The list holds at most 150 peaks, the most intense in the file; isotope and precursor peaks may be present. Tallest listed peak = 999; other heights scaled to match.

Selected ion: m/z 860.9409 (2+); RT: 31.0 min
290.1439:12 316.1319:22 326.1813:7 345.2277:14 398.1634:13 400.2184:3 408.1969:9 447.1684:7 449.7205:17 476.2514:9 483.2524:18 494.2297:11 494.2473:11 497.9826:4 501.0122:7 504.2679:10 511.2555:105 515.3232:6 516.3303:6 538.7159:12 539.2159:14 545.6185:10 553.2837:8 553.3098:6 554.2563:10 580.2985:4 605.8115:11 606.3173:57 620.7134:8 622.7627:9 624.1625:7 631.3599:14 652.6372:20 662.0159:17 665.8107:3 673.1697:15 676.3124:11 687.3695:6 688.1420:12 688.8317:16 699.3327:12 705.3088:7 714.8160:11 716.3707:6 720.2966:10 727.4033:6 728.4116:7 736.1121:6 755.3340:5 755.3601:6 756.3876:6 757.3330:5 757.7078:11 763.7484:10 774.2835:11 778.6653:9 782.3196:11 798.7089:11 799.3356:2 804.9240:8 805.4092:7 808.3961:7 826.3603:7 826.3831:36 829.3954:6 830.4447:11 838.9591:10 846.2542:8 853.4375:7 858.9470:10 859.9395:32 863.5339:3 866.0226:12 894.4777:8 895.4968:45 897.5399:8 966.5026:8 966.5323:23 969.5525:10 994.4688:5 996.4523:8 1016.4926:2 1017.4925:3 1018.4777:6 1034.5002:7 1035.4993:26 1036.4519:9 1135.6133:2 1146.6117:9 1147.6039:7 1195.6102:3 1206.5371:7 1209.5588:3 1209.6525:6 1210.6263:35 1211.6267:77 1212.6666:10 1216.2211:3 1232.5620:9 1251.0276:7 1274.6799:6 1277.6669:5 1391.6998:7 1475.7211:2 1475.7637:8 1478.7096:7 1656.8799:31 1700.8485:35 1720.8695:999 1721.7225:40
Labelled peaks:
- 345.2277: y3 +VAR
- 515.3232: y5 +VA
- 727.4033: y7 +PD
- 895.4968: y9 +PA
- 966.5323: y10 +A
- 1210.6263: y12 +PM[+15.9949]
- 605.8115: y12^2
- 511.2555: b5
- 755.3340: b7 +PM[+15.9949]
- 826.3831: b8 +A
- 994.4688: b10 +PA
- 1206.5371: b12 +PD
- 1475.7211: b15 +VAV
- 1274.6799: y13-64
- 494.2297: b5-17
- 1720.8695: precursor
Plausible peptides:
  LPDGQPM[+15.9949]APAPDVAVAR (high, 90%)
Modifications: oxidation on M7; Mass error: +3.4 ppm; Bond coverage: 7 of 16; Species: Caulobacter vibrioides; Precursor neutral mass: 1719.867 Da

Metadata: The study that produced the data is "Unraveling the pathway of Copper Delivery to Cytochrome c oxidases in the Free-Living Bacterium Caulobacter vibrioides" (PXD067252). Taxon: Caulobacter vibrioides NA1000. The digest was prepared with trypsin. Analysis was carried out on timsTOF Pro.